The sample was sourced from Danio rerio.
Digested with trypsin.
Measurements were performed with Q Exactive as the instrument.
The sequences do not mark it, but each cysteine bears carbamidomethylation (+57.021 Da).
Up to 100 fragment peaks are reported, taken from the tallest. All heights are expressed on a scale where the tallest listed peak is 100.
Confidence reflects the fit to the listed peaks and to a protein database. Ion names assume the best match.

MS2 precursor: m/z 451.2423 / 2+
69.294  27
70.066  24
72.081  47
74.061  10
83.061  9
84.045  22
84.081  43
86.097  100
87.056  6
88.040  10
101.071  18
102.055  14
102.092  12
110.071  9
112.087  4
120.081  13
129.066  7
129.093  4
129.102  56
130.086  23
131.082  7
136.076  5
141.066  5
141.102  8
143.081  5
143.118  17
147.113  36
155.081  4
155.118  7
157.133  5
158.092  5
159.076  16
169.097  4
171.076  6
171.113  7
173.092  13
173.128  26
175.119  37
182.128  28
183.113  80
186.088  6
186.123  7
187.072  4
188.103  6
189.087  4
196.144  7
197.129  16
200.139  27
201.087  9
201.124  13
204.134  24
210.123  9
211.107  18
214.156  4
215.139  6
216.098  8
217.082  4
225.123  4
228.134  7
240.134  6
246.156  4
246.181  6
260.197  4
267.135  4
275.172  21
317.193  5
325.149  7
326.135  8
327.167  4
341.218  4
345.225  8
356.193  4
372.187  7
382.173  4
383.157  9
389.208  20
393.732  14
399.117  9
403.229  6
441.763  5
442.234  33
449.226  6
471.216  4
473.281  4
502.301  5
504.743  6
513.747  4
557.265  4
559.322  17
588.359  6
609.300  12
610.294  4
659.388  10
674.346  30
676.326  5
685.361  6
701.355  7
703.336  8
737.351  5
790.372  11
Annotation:
  147.113 y1 +K
  204.134 y2 +G
  275.172 y3 +A
  502.301 y5 +LN
  559.322 y6 +G
  674.346 y7 +D
  228.134 b2 +QV
  129.102 y1-H2O
  130.086 y1-NH3
  186.123 y2-H2O
  372.187 y4-NH3
  210.123 b2-H2O
  211.107 b2-NH3
  325.149 b3-H2O
  326.135 b3-NH3
  382.173 b4-H2O
  383.157 b4-NH3
  609.300 b6-H2O
  737.351 b8-H2O
  101.071 a1
  200.139 a2
  442.234 p-H2O++
  356.193 internal-GLNA
  72.081 imm V
  84.045 imm Q-NH3
  84.081 imm K-NH3
  86.097 imm L/I
  87.056 imm N
  88.040 imm D
Top candidate: QVDGLNAGK
Conf.: 0.99
Other candidates: none in contention
Modifications: none
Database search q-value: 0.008
Taxon: Danio rerio
Observed mass: 900.470 Da
Residues whose order the peaks leave open: Q1-V2, L5-N6